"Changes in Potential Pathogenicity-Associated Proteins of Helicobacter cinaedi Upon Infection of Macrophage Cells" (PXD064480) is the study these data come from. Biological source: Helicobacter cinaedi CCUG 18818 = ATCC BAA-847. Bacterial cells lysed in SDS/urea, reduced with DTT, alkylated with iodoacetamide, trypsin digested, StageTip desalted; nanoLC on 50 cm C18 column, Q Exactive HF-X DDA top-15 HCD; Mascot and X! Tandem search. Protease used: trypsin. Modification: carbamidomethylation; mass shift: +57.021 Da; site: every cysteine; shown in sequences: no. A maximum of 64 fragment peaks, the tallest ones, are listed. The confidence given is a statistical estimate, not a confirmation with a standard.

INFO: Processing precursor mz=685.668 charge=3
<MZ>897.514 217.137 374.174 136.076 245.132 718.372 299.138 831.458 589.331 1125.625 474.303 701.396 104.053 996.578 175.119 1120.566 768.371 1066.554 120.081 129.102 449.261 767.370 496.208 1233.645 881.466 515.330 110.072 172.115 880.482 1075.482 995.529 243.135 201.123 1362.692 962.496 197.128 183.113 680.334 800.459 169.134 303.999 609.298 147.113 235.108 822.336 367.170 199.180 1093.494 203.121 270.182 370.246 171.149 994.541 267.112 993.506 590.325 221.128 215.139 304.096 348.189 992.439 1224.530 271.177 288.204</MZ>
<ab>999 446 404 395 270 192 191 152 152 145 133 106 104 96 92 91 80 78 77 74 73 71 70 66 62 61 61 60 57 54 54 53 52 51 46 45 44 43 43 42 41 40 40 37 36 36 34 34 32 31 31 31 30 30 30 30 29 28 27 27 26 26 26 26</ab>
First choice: YYGTAHEIGTMLEDSVIR
Confidence in the match: firm
Theoretical neutral mass: 2053.9779 Da
Explained intensity: 39%
Bonds covered: 11 of 17
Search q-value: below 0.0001
Measured neutral mass: 2053.982 Da
Order taken from the database: Y1-H6, S15-V16
Marked peaks:
104.053 → M immonium
110.072 → H immonium
136.076 → Y immonium
175.119 → y1
271.177 → y2-NH3
288.204 → y2
299.138 → a2
367.170 → internal GTAH
370.246 → y3-NH3
374.174 → internal MLE
474.303 → y4
589.331 → y5
718.372 → y6
822.336 → b7
831.458 → y7
962.496 → y8
992.439 → b9
1075.482 → b10-H2O
1093.494 → b10
1120.566 → y10
1224.530 → b11
1233.645 → y11
1362.692 → y12